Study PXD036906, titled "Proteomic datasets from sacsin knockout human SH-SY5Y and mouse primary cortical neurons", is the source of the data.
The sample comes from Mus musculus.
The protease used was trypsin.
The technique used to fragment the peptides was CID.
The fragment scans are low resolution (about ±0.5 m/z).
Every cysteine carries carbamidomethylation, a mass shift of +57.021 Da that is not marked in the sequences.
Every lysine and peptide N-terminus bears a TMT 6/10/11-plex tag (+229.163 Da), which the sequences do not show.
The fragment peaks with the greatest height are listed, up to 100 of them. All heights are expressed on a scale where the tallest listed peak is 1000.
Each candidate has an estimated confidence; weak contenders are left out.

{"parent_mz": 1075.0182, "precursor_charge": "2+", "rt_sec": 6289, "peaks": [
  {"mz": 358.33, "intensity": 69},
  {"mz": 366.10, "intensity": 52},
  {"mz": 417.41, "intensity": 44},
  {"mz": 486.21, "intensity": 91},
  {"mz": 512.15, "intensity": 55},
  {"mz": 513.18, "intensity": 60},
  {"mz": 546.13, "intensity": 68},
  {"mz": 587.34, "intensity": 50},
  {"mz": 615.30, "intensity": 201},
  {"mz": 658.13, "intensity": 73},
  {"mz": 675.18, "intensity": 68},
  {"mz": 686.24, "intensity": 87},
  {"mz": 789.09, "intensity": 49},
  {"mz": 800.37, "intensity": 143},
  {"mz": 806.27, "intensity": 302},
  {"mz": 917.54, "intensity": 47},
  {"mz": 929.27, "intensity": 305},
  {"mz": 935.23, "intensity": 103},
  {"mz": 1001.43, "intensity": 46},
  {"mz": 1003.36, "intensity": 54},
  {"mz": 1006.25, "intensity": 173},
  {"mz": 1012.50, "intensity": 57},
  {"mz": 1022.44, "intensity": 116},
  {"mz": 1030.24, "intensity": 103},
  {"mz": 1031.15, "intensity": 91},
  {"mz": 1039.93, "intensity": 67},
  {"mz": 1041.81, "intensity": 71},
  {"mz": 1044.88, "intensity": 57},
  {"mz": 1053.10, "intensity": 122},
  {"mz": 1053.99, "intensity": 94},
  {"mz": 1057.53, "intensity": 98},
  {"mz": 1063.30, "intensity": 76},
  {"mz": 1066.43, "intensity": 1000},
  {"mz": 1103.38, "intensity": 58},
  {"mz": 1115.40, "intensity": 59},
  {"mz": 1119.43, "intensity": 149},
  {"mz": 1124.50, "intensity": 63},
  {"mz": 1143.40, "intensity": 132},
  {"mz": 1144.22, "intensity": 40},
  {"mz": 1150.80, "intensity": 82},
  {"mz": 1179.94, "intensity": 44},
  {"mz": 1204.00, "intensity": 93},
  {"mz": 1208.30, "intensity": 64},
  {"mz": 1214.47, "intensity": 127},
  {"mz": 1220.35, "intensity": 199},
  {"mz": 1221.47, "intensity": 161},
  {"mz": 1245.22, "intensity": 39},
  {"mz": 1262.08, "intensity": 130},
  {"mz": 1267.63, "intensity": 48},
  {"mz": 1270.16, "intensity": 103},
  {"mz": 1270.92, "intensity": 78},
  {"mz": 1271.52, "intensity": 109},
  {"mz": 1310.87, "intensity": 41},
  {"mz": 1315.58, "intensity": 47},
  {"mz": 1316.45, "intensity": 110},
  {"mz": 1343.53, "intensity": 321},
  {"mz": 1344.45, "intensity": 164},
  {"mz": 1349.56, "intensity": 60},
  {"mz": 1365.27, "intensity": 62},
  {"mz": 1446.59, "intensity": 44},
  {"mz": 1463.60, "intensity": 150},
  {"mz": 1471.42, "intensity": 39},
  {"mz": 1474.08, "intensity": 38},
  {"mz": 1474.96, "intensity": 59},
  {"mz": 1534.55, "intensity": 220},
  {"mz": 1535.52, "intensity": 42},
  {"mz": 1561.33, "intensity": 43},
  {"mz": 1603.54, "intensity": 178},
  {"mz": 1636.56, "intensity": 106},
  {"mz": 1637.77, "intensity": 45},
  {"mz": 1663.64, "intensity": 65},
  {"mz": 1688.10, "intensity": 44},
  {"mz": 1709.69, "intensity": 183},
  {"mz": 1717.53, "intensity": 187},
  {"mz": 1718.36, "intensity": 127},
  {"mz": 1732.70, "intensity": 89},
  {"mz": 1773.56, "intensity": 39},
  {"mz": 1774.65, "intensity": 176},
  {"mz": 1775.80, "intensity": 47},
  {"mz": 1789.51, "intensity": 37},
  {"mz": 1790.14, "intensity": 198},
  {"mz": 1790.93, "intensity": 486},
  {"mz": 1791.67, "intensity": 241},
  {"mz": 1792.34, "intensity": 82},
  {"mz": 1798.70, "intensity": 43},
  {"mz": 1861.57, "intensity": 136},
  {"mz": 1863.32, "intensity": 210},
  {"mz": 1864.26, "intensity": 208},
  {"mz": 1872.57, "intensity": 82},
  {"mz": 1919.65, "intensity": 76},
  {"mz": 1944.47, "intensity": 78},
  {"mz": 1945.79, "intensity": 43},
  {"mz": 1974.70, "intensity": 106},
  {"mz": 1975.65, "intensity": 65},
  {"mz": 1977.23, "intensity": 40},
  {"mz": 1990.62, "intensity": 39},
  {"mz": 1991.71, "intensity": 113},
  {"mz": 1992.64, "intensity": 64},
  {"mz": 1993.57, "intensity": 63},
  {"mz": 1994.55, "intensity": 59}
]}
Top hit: QQEANETLAEMEEELR
Conf.: 99%
Alternatives: none in contention
Chemical formula: C85[13C]4H146N23[15N]O35S
Calculated monoisotopic mass: 2148.0208 Da
Mass error: +0.5 ppm
From protein: Vesicle transport through interaction with t-SNAREs homolog 1B (Vti1b, O88384)
Position in protein: 52-67
Species: Mus musculus
Measured neutral mass: 2148.022 Da
Order not fixed by the main ion series: none
Ions assigned:
mz,ion
1343.53,b10
929.27,b6
806.27,y6
1791.67,y15
1534.55,y13
615.30,b3
1220.35,y10
1603.54,b12
1774.65,y15-NH3
1006.25,y8
1344.45,b10 isotope
1221.47,y10 isotope
1463.60,y12
1119.43,y9
800.37,b5
1861.57,b14
1143.40,b8
1214.47,b9
1974.70,b15
935.23,y7
1030.24,b7
486.21,b2
1732.70,b13
686.24,b4
675.18,y5
546.13,y4
1975.65,b15 isotope
1663.64,y14
1349.56,y11
1115.40,a8
1012.50,b7-H2O
587.34,a3
1315.58,a10
1775.80,y15-NH3 isotope
1535.52,y13 isotope
1144.22,b8 isotope
1773.56,y15-H2O